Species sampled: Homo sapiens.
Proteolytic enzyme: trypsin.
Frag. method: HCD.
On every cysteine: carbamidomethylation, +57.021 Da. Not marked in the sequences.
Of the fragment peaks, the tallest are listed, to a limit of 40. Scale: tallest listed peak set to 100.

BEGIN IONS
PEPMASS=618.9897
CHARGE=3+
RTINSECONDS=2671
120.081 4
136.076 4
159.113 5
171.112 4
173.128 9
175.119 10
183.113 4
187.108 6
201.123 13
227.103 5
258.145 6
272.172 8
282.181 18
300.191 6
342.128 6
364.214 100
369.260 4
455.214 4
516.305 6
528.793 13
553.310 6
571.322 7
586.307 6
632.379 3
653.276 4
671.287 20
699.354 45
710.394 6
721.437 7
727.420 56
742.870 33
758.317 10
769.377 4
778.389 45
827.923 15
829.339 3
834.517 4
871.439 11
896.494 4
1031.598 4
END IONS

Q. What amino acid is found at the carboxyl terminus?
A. That is arginine (R).

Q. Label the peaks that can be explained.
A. 175.119 y1, 727.420 y6, 364.214 y6^2+, 528.793 y9^2+, 586.307 y10^2+, 699.354 y12^2+, 742.870 y13^2+, 778.389 y14^2+, 827.923 y15^2+, 871.439 y16^2+, 201.123 b2, 300.191 b3, 710.394 y6-17, 769.377 y14-18^2+, 183.113 b2-18, 282.181 b3-18, 173.128 a2, 159.113 internal SV-28, 171.112 internal VA, 187.108 internal SV, 227.103 internal PE, 258.145 internal SVA, 342.128 internal PED, 455.214 internal PEDL, 553.310 internal PRVAE, 671.287 internal PEDLTD

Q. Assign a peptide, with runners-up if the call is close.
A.
1) LSVASPEDLTDPRVAER	very high

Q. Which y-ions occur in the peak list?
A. y1, y6, y9, y10, y12, y13, y14, y15 and y16.